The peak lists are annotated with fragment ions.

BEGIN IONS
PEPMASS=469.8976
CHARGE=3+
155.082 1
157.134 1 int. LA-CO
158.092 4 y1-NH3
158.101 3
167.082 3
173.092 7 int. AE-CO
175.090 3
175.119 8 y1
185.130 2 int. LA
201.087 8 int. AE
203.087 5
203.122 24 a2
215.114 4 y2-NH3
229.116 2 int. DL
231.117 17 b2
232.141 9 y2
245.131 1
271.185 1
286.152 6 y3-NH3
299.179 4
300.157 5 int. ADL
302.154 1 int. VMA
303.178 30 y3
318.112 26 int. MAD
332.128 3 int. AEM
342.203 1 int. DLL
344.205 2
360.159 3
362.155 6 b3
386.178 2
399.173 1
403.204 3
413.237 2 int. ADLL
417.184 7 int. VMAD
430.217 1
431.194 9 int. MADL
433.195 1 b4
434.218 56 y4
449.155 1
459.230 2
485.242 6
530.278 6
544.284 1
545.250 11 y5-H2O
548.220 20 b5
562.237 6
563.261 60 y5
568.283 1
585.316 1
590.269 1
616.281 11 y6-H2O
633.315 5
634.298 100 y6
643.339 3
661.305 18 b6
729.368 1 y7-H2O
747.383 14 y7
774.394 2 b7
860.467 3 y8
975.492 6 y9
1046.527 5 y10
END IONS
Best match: MVMADLLAEMAGR (prob. 99%)
Modified residues: none; Elemental formula: C58H102N16O18S3; Calculated mass: 1406.6720 Da; Bonds covered: 11 of 12; Protein's organism: Trichoplusia ni; Measured neutral mass: 1406.671 Da; Order not fixed by the main ion series: M1-V2

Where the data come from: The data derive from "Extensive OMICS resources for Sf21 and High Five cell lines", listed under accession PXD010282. The study covers Spodoptera frugiperda and Trichoplusia ni. Sample details: strain: High Five; material: cells; extract: tryptic peptides, high pH reversed-phase prefractionated; method: MaxQuant Andromeda peak list, HCD FTMS. Peptides were generated by digestion with trypsin. Peaks come from MaxQuant's processed lists, in which most multiply charged fragments are given as 1+.